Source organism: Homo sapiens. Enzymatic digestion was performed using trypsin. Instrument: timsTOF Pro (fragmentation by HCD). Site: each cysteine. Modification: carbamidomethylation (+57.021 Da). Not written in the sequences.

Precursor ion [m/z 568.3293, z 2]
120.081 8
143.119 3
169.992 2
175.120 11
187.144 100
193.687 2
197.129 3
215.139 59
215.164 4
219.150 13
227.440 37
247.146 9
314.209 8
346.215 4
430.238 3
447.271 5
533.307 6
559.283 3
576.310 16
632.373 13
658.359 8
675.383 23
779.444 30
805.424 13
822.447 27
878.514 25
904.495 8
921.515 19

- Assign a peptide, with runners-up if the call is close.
  TIVFVETK(+43.01)R, probability 0.90

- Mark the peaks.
  120.081: F immonium, 175.120: y1, 187.144: a2, 197.129: b2-H2O, 215.139: b2, 219.150: internal VF-CO, 247.146: internal VF, 314.209: b3, 346.215: y2, 430.238: y3-NH3, 447.271: y3, 559.283: y4-NH3, 576.310: y4, 658.359: y5-NH3, 675.383: y5, 805.424: y6-NH3, 822.447: y6, 904.495: y7-NH3, 921.515: y7

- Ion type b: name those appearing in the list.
  b2 and b3.

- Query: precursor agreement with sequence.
  The theoretical value, m/z 568.3271, yields a relative error of +3.8 ppm.

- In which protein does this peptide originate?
  Probable ATP-dependent RNA helicase DDX5 (DDX5, P17844), residues 344 to 352.